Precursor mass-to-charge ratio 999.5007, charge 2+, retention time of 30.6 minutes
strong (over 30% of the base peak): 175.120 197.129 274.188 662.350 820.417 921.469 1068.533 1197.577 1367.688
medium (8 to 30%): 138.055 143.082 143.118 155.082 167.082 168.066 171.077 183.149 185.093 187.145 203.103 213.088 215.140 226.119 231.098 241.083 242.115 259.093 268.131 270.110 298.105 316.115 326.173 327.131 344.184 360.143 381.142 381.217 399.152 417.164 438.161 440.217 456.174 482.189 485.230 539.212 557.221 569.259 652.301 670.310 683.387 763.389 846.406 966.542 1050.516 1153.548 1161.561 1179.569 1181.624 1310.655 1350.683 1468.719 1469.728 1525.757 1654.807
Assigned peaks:
175.120 y(1) +R
274.188 y(2) +V
662.350 y(6)
763.389 y(7) +T
820.417 y(8) +G
921.469 y(9) +T
1068.533 y(10) +F
1197.577 y(11) +E
1310.655 y(12) +L
1367.688 y(13) +G
1468.719 y(14) +T
1525.757 y(15) +G
1654.807 y(16) +E
215.140 b(2) +IT
344.184 b(3) +E
1050.516 y(10)-18
1179.569 y(11)-18
197.129 b(2)-18
326.173 b(3)-18
670.310 b(7)-18
187.145 a(2)
185.093 int TT-18
203.103 int TT
213.088 int TE-18
231.098 int TE
241.083 int EE-18
259.093 int EE
298.105 int EEG-18
316.115 int EEG
360.143 int TEE
417.164 int TEEG
1469.728 y(14) iso1
Sequence: ITEEGTGLEFTGTGTTEVR
ID confidence: near certain, 99%
Modifications: none; Chemical formula: C84H136N22O34; Error: +14.0 ppm; Protein: Murinoglobulin (Q60488); Protein's organism: Cavia porcellus; Measured neutral mass: 1996.987 Da; Residues the ladder does not order: I1-T2, G14-E17

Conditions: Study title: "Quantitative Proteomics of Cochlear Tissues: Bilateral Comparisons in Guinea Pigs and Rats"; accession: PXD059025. The study's record names Rattus norvegicus and Cavia porcellus. Sample details: run type: fraction series; material: cochlea (whole tissue); health: healthy; extract: SDS-PAGE in-gel trypsin digest; fraction: gel slice 2. Enzyme used for proteolysis: trypsin. Instrument: Q Exactive (fragmentation by HCD).